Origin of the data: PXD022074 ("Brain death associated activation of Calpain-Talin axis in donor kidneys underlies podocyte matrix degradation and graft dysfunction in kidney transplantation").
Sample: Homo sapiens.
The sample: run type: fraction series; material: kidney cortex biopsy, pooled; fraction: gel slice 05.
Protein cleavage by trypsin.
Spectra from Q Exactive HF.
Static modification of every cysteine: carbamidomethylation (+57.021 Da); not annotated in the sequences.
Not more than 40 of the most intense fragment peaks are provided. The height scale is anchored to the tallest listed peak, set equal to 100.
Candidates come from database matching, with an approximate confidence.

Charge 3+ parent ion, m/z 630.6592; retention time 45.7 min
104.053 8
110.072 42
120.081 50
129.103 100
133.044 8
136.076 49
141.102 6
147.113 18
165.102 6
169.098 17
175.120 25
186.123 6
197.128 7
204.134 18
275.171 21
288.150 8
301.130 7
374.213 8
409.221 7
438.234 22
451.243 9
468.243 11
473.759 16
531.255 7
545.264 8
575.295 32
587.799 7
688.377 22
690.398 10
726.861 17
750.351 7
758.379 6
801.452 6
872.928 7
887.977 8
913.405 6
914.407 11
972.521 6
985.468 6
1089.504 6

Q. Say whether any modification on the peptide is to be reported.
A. Yes, the following: cyclisation to pyroglutamate on the N-terminus.

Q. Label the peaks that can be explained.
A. [(129.103, "y1-H2O"), (120.081, "immonium F"), (136.076, "immonium Y"), (110.072, "immonium H"), (575.295, "y5"), (688.377, "y6"), (438.234, "y4"), (275.171, "y3"), (204.134, "y2"), (147.113, "y1"), (726.861, "b12++"), (468.243, "b4"), (133.044, "immonium C(cam)"), (288.150, "y5++"), (197.128, "a2"), (301.130, "int. HY"), (801.452, "y7"), (1089.504, "b9"), (186.123, "y2-H2O")]

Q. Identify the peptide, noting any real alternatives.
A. (-17.03)-QLKDKADFCIIHYAGK
Probability correct: 0.99

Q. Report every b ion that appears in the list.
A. b4, b9 and b12.

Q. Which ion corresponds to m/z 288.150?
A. That peak, m/z 288.150, is y5++: the last 5 residues (HYAGK), charge 2+.